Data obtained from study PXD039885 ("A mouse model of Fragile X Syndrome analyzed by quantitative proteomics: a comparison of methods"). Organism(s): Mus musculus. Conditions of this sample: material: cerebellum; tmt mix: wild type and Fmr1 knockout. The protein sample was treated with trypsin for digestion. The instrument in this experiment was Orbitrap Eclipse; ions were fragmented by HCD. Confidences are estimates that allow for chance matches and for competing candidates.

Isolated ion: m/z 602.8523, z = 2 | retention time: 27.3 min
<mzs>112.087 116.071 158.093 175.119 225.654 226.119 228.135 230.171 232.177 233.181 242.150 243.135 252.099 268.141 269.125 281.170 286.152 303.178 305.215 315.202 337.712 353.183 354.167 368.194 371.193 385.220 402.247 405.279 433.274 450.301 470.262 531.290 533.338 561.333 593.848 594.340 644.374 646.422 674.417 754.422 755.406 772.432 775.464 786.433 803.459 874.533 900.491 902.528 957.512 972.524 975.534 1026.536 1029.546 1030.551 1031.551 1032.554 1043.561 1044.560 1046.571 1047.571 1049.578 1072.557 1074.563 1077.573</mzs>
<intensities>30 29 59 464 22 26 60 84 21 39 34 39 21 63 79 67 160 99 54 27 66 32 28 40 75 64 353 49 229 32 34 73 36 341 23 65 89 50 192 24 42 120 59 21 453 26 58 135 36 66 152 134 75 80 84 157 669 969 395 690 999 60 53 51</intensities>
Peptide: [TMTpro]-QQLEVQR (almost certain, 99%)
Theoretical neutral mass: 1203.6896 Da
Mass error: +0.3 ppm
Matched intensity: 39%
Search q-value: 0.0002
Protein match: Homer protein homolog 3 (Homer3, Q99JP6)
Species: Mus musculus
Ions assigned: 175.119 y1+, 303.178 y2+, 402.247 y3+, 531.290 y4+, 644.374 y5+, 772.432 y6+, 433.274 b1+, 561.333 b2+, 674.417 b3+, 803.459 b4+, 902.528 b5+, 158.093 y1-NH3+, 286.152 y2-NH3+, 385.220 y3-NH3+, 754.422 y6-H2O+, 755.406 y6-NH3+, 786.433 b4-NH3+, 405.279 a1+, 533.338 a2+, 646.422 a3+, 775.464 a4+, 874.533 a5+, 593.848 p-H2O++, 594.340 p-NH3++, 353.183 internal QLE-H2O, 371.193 internal QLE, 470.262 internal QLEV, 112.087 immonium R-NH3, 305.215 tag ion